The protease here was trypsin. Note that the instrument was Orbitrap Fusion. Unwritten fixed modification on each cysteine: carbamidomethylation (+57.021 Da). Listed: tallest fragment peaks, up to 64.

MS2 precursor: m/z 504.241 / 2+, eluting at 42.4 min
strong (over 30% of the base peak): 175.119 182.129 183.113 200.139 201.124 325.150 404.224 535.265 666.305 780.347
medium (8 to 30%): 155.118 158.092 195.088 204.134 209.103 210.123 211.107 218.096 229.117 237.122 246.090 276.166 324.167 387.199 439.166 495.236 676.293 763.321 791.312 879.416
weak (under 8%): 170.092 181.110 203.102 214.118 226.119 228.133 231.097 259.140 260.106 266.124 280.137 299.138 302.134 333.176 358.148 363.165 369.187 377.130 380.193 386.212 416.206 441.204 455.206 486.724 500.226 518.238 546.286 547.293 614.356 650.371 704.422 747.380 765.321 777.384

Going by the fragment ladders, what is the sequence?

The 2+ precursor at m/z 504.241 corresponds to a neutral mass of 1006.467 Da.

y ladder from the C-terminus, baseline water + proton = 19.018:
y1 175.119: +156.101 = R
y2 276.166: +101.047 = T
y3 404.224: +128.058 = Q
y4 535.265: +131.041 = M
y5 666.305: +131.040 = M
y6 780.347: +114.042 = N
y7 879.416: +99.069 = V
Whole peptide (MH+) minus the last y ion: 128.06 = Q

The peptide assignment is QVNMMQTR, for which the calculated mass is 1006.469 Da.

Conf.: firm
Annotation:
175.12,y1 +R
276.17,y2 +T
404.22,y3 +Q
535.27,y4 +M
666.31,y5 +M
780.35,y6 +N
879.42,y7 +V
228.13,b2 +QV
158.09,y1-NH3
259.14,y2-NH3
386.21,y3-H2O
387.20,y3-NH3
518.24,y4-NH3
763.32,y6-NH3
210.12,b2-H2O
211.11,b2-NH3
324.17,b3-H2O
325.15,b3-NH3
455.21,b4-H2O
200.14,a2
495.24,precursor-H2O^2+
214.12,int VN
218.10,int NM-CO
246.09,int NM
260.11,int MQ
377.13,int NMM